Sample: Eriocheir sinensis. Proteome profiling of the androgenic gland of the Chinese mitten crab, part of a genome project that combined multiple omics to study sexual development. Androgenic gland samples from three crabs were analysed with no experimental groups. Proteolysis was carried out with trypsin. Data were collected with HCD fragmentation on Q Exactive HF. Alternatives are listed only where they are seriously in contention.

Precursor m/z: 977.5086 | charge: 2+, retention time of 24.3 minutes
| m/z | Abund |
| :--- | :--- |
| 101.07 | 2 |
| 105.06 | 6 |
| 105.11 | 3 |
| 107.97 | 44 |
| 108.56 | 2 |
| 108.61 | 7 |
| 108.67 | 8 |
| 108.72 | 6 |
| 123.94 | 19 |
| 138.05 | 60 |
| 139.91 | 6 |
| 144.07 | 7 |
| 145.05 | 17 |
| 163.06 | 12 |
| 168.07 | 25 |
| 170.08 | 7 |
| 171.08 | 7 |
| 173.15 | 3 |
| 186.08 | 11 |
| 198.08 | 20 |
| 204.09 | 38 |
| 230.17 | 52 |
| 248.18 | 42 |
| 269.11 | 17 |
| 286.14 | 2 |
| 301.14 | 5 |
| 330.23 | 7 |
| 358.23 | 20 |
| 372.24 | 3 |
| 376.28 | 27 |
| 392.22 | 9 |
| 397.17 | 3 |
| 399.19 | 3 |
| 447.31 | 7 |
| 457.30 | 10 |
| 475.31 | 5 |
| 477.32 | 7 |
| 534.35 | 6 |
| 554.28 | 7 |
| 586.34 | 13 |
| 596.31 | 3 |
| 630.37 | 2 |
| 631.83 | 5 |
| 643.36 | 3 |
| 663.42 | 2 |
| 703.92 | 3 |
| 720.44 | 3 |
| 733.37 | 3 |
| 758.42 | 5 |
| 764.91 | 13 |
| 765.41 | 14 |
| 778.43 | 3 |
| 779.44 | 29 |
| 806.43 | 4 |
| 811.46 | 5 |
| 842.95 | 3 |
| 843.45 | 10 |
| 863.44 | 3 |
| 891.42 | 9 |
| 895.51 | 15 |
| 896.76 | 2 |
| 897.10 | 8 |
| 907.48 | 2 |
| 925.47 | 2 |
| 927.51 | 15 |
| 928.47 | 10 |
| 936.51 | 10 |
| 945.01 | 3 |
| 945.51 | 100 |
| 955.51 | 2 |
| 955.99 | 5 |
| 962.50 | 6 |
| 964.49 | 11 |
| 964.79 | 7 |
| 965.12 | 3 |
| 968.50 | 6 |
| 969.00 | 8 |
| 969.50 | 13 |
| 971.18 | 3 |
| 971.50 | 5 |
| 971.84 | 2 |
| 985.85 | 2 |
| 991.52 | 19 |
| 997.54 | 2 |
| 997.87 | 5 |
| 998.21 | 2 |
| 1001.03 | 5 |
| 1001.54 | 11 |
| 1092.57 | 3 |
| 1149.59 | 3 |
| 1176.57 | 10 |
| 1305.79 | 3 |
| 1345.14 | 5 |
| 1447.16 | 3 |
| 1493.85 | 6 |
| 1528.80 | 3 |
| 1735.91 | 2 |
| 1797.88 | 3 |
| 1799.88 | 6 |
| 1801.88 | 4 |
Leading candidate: (tmt)-QVEGYGTPNGSTSAK(tmt)
Certainty: highly likely
Runners-up: none
Mods: a TMT 6/10/11-plex tag on the N-terminus and a TMT 6/10/11-plex tag on K15
Calculated monoisotopic mass: 1953.0209 Da
Precursor mass error: -9.3 ppm
Bonds covered: 11 of 14
Source protein: Peptidyl-prolyl cis-trans isomerase (F5ANJ0)
Position in protein: 141-155
Observed mass: 1953.003 Da
Residues whose order the peaks leave open: P8-N9, G10-T12
Identified fragments: 230.17 = tag ion, 779.44 = y6, 376.28 = y1, 358.23 = b1, 586.34 = b3, 969.50 = precursor-NH3²⁺ isotope, 964.49 = b7, 457.30 = b2, 936.51 = a7, 969.00 = precursor-NH3²⁺, 447.31 = y2, 330.23 = a1, 534.35 = y3, 968.50 = precursor-H2O²⁺, 806.43 = b5, 778.43 = a5, 643.36 = b4, 863.44 = b6, 101.07 = immonium Q